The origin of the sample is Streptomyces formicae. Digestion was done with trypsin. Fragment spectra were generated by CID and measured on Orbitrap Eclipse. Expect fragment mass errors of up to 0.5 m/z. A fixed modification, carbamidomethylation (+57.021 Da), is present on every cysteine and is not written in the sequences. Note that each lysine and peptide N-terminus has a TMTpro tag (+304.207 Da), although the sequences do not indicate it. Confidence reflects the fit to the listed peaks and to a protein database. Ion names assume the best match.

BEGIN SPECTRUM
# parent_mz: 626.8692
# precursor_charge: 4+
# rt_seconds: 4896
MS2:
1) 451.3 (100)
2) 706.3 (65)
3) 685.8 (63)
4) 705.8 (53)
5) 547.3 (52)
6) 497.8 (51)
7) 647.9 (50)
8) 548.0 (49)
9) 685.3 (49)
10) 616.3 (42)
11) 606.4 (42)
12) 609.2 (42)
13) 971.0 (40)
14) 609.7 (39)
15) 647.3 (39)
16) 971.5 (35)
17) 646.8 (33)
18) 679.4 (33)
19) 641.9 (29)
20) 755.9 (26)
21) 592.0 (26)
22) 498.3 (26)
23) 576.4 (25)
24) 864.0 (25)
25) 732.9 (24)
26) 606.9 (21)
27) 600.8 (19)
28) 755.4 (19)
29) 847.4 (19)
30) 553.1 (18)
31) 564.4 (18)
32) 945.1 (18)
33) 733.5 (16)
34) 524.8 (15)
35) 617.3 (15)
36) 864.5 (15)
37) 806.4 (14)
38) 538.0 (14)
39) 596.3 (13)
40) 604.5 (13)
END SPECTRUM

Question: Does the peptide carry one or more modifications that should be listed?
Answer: No, none to report.

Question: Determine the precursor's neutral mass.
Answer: First m/z − 1.00728, then × 4: 2503.448 Da.

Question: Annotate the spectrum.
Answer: y1 (451.3) | y2 (564.4) | y3 (679.4) | b5^2 (604.5) | b6^2 (647.9) | b8^2 (732.9) | b9^2 (806.4) | b10^2 (864.0) | b12^2 (971.0)

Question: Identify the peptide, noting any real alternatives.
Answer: KQLNDSGLFDVDIK
Confidence: 0.99
Other possibilities: nothing close

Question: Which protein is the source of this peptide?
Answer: Putative lipoprotein oligopeptide binding protein (KY5_1458c, A0A291Q4Q0), residues 395 to 408.